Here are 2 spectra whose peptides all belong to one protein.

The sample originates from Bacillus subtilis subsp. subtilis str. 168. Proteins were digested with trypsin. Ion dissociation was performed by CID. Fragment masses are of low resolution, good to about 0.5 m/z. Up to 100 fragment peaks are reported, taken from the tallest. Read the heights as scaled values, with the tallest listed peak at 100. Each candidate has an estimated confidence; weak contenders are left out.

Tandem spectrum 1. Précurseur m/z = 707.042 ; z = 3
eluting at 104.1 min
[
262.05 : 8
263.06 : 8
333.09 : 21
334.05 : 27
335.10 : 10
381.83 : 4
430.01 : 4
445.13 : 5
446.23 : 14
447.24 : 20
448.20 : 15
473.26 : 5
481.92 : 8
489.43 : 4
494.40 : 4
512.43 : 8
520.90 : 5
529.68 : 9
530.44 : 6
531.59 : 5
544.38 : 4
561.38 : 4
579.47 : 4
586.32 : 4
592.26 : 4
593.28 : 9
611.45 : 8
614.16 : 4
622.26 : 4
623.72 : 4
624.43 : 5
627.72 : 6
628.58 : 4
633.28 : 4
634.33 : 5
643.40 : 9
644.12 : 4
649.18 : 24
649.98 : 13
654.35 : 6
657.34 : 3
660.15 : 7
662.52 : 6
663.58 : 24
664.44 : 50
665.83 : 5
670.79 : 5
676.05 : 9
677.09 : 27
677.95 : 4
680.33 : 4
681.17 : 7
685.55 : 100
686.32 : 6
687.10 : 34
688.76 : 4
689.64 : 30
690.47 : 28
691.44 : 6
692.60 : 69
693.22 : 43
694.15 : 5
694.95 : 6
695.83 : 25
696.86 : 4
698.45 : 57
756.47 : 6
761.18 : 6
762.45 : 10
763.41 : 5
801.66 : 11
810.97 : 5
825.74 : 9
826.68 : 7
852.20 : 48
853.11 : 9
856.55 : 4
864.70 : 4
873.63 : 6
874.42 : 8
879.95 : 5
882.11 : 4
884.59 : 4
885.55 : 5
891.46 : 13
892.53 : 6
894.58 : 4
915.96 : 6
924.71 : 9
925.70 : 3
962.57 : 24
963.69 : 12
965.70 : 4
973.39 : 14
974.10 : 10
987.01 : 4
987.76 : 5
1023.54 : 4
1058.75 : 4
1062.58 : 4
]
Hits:
1) [Carbamyl]-MNKTELINAVAEASELSKK (prob. 85%)
2) anything else (prob. 15%)
Peak identities: 446.23 [y8(2+)]; 529.68 [b9(2+)]; 649.18 [y18(3+)]; 762.45 [y7]; 763.41 [y7 13C]; 801.66 [y15(2+)]; 852.20 [y16(2+)]; 891.46 [y8]; 892.53 [y8 13C]; 962.57 [y9]; 963.69 [y9 13C]; 973.39 [y18(2+)]

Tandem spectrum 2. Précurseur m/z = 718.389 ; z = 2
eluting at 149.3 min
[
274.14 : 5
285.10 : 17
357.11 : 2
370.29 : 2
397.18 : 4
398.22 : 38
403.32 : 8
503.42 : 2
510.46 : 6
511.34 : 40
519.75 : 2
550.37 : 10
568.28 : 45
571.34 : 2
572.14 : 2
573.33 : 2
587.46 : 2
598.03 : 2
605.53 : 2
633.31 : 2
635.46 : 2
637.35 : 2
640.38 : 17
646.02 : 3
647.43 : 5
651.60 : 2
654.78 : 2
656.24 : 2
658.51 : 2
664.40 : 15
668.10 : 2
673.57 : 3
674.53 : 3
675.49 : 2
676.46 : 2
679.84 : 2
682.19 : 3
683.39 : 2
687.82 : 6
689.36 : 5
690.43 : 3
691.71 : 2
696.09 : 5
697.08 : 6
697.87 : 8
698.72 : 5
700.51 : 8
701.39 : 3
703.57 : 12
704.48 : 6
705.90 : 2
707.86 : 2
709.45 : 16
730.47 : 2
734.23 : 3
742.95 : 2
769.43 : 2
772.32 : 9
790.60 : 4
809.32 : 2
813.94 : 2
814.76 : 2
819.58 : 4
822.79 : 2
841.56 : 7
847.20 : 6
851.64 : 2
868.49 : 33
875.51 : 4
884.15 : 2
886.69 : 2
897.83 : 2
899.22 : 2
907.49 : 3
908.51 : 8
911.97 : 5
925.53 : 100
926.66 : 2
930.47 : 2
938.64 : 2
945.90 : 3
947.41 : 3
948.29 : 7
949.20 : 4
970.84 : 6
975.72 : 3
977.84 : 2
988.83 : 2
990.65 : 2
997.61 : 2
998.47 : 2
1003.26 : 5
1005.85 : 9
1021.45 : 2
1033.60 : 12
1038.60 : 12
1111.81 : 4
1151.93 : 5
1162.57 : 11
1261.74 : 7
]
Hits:
1) [Carbamyl]-IQLIGFGNFEVR (prob. 90%)
Peak identities: 285.10 [b2]; 370.29 [a3]; 398.22 [b3]; 403.32 [y3]; 511.34 [b4]; 550.37 [y4 or b5-H2O]; 568.28 [b5]; 640.38 [y11(2+)]; 647.43 [y5-NH3]; 664.40 [y5]; 709.45 [parent-H2O(2+)]; 772.32 [b7]; 868.49 [y7]; 907.49 [y8-H2O]; 908.51 [y8-NH3]; 925.53 [y8]; 926.66 [y8 13C]; 1033.60 [b9]; 1038.60 [y9]; 1162.57 [b10]

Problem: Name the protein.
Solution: DNA-binding protein HU 1 (hbs, P08821).

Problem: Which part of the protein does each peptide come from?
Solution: MNKTELINAVAEASELSKK (1-19), IQLIGFGNFEVR (42-53).

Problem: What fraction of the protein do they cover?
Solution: 31 of 92 residues, which is 34%.